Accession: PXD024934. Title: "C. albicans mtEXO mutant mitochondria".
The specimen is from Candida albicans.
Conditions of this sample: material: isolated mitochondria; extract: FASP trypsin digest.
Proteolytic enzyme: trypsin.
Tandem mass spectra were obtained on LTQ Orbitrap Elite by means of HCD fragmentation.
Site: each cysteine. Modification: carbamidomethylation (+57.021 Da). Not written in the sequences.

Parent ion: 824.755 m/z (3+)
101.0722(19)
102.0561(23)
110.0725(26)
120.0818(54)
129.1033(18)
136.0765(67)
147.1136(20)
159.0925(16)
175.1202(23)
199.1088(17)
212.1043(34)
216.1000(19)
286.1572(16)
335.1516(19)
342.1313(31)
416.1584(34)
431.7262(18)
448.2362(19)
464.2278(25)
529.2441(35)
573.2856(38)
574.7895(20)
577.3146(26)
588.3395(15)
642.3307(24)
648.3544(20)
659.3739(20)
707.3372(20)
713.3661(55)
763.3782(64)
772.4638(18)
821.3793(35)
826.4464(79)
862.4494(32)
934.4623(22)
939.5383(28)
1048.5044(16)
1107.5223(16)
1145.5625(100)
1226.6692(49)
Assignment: DYHLIALLTSEAPNLNCVLCR
Probability correct: 0.99
Also possible: none found
Elemental formula: C107H174N30O33S2; Theoretical neutral mass: 2471.2301 Da; Explained intensity: 57%; Observed mass: 2471.243 Da; Order not shown by the fragments: D1-H3, T9-A12, C17-V18
Marked peaks:
102.0561  Imm-E
110.0725  Imm-H
136.0765  Imm-Y
175.1202  y1
212.1043  internal PN
335.1516  y2
416.1584  b3
448.2362  y3
529.2441  b4
573.2856  y9^2
642.3307  b5
707.3372  y5
713.3661  b6
821.3793  y6
826.4464  b7
934.4623  y7
939.5383  b8
1048.5044  y8
1145.5625  y9